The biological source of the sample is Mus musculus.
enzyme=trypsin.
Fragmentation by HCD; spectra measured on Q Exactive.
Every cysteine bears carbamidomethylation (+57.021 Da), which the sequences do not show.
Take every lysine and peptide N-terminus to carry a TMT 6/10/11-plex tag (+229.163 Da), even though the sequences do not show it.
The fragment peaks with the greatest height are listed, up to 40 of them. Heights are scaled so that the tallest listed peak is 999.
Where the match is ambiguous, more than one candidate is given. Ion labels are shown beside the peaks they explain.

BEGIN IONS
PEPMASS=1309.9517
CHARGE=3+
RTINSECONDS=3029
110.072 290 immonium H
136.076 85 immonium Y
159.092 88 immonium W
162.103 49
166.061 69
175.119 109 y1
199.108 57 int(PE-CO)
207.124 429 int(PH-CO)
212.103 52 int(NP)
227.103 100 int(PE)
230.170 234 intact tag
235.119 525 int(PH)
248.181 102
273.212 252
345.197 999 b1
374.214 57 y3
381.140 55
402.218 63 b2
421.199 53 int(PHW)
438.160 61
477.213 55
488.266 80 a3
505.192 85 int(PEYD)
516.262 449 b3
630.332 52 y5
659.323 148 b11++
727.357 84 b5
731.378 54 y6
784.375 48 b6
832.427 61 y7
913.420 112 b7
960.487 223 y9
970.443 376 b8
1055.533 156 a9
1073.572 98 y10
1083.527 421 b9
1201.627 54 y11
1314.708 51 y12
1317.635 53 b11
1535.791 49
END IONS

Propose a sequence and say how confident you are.
N[+0.9840]GNPNGEGLPHWPEYDEQEGYLQIGATTQQAQR (99%)

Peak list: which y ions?
y1, y3, y5, y6, y7, y9, y10, y11 and y12.

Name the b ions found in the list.
b1, b2, b3, b5, b6, b7, b8, b9 and b11.